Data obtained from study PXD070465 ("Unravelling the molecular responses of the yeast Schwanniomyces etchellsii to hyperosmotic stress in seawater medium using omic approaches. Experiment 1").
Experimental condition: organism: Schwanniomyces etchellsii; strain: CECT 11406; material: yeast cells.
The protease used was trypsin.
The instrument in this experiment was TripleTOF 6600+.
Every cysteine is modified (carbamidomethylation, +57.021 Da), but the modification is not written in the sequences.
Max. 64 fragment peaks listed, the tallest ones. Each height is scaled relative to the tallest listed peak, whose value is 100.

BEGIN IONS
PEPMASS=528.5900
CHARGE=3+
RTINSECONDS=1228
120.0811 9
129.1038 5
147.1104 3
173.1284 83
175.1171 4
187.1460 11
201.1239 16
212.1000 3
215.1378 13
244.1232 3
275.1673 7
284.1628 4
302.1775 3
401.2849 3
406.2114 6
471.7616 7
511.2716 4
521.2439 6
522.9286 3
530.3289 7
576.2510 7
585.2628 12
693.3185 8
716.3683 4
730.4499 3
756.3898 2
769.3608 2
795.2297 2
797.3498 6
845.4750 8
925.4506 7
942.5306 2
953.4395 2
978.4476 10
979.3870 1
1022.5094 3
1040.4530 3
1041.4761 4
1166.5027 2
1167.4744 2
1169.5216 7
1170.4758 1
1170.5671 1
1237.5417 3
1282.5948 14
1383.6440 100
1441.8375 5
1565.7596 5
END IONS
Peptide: SITLEDKFEDMGAK
Assignment confidence: confident
Next best: n/a
PTMs: none
Calculated mass: 1582.7549 Da
Error: -4.2 ppm
Peak identities:
120.0811  imm. F
129.1038  y1-H2O
147.1104  y1
173.1284  a2
187.1460  internal-IT-CO
201.1239  b2
215.1378  internal-IT
275.1673  y3
284.1628  b3-H2O
406.2114  y4
521.2439  y5
576.2510  y10-H2O++
585.2628  y10++
797.3498  y7
925.4506  y8
1040.4530  y9
1169.5216  y10
1282.5948  y11
1383.6440  y12